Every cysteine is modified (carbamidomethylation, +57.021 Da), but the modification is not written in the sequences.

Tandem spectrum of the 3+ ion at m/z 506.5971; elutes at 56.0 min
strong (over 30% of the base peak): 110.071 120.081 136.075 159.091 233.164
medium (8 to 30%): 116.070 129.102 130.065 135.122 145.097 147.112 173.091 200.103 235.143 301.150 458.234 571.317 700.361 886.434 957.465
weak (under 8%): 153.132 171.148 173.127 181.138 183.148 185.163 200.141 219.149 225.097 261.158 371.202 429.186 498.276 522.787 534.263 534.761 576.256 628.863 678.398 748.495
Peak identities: immonium H (110.07), immonium F (120.08), y(1)-H2O (129.10), int(TA-CO) (145.10), y(1) (147.11), immonium W (159.09), int(TA) (173.09), int(AQ) (200.10), int(SH) (225.10), a(2) (233.16), b(2) (261.16), int(TAQ) (301.15), y(3) (371.20), y(4) (458.23), y(9)-H2O(2+) (534.26), y(9)-NH3(2+) (534.76), y(5) (571.32), y(6) (700.36), y(7) (886.43)
Sequence: FLTAQAWELSSHK - 99%
Modifications: none
Elemental formula: C70H104N18O20
Calculated monoisotopic mass: 1516.7674 Da
Matched intensity: 68%
Bonds covered: 7 of 12
Protein: Sorting nexin-7 (SNX7, Q9UNH6)
Species: Homo sapiens

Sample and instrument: The biological source of the sample is Homo sapiens. Dissociation method: HCD.